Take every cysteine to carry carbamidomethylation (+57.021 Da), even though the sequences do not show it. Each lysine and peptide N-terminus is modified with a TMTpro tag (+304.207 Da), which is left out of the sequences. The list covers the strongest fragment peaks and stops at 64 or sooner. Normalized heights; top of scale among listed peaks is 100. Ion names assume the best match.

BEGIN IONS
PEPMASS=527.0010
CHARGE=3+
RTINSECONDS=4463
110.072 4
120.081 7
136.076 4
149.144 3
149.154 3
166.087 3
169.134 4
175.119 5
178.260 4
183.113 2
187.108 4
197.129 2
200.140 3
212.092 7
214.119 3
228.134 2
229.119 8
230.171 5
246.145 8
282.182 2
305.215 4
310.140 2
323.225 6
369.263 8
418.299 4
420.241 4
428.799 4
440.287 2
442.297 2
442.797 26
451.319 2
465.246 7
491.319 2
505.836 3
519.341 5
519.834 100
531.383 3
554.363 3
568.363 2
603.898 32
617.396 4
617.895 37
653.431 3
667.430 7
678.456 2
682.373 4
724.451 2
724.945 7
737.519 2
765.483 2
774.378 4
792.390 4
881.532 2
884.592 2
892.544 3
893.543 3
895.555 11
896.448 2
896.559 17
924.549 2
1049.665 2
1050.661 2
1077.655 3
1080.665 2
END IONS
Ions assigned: Imm-F (120.081); internal-PV-CO (169.134); internal-PV (197.129); internal-VN (214.119); y2-H2O (228.134); y2-NH3 (229.119); y2 (246.145); cleaved tag (305.215); b1^2 (369.263); b2^2 (442.797); b3^2 (491.319); b4^2 (519.834); b5^2 (568.363); b6^2 (617.895); b7^2 (667.430); b8^2 (724.451); b1 (737.519); b2 (884.592)
Best match: KFPGPVVNL - very strong
PTMs: only the fixed ones | Chemical formula: C63[13C]14H125N13[15N]4O17 | Theoretical neutral mass: 1577.9790 Da | Mass error: +1.3 ppm | Explained intensity: 52% | Bond coverage: 8 of 8 | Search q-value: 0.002 | Source protein: Small muscular protein (Smpx, Q9DC77) | Protein positions: 59-67 | Organism: Mus musculus

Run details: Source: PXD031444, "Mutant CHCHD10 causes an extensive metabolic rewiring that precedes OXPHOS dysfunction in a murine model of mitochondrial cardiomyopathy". organism=Mus musculus. Sample conditions: material: heart. Proteins were subjected to digestion with trypsin. Instrument = Orbitrap Fusion Lumos; fragmentation = HCD.